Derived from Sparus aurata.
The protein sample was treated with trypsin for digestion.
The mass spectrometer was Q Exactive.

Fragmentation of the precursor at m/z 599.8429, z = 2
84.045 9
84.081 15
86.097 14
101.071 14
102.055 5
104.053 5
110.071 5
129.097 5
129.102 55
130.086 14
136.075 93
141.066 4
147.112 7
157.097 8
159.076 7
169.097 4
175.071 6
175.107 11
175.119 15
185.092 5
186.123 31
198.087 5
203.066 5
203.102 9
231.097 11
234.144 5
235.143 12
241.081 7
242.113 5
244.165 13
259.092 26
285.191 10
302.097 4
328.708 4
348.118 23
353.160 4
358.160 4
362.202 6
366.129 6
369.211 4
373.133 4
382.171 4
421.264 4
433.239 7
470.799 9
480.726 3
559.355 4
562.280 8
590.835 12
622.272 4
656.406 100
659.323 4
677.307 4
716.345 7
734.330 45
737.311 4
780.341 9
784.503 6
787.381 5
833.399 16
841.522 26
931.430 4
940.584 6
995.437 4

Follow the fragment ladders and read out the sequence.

A precursor at m/z 599.8429 with charge 2+ means a neutral mass of 1197.671 Da.

Starting from water plus a proton (19.018), the y series reads from the C-terminus:
y1 175.119: +156.101 = R
y ion 559.355: +384.236 = a gap (residues unknown)
y ion 656.406: +97.051 = P
y ion 784.503: +128.097 = K
y ion 841.522: +57.019 = G
y ion 940.584: +99.062 = V
Last y -> MH+ (whole peptide): 258.09 = possibly E + E

b series read N-terminus first; origin at a proton (1.007):
b2 259.092: +258.085 = possibly E + E
b3 358.160: +99.068 = V

Putting the steps together: (258.085 Da)VGKP(384.236 Da)R. This is not a full sequence.

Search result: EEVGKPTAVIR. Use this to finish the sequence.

Gap 258.085 -> EE (258.085)
Gap 384.236 -> TAVI (384.237)
The peptide's calculated mass is 1197.672 Da.

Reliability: 0.99
Matched peaks:
- 656.406: y6
- 841.522: y8
- 259.092: b2
- 175.119: y1
- 84.081: Imm-K-NH3
- 86.097: Imm-L/I
- 590.835: precursor-H2O 2+
- 231.097: a2
- 285.191: internal VGK
- 84.045: Imm-E-H2O
- 470.799: y9 2+
- 241.081: b2-H2O
- 940.584: y9
- 784.503: y7
- 102.055: a1
- 328.708: y6 2+
- 559.355: y5
- 421.264: y8 2+
- 358.160: b3
- 369.211: internal PTAV